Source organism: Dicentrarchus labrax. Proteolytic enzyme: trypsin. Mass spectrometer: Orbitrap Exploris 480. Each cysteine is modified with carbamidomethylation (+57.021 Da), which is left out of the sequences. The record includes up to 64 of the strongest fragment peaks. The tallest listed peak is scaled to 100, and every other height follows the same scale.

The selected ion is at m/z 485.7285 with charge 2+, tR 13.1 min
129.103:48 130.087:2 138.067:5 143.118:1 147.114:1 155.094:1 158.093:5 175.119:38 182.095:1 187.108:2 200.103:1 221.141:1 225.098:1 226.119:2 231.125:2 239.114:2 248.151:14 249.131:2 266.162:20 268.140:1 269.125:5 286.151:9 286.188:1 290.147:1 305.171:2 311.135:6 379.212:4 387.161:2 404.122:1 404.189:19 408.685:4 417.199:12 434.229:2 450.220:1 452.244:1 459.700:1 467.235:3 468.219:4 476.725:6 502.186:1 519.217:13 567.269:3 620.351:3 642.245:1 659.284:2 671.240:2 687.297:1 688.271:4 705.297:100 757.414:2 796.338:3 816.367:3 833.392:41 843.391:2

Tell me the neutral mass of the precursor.
Computed: 969.442 Da. Method: (m/z − 1.00728) × 2.

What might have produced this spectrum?
HKWDNDR - 99%

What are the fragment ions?
158.09 y1-NH3
175.12 y1
248.15 b2-H2O
266.16 b2
290.15 y2
387.16 y3-NH3
404.19 y3
408.69 y6-NH3^2
417.20 y6^2
434.23 b3-H2O
452.24 b3
476.73 parent-H2O^2
502.19 y4-NH3
519.22 y4
567.27 b4
688.27 y5-NH3
705.30 y5
796.34 b6
816.37 y6-NH3
833.39 y6

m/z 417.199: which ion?
m/z 417.199 is assigned as y6^2, that is, the last 6 residues (KWDNDR), charge 2+.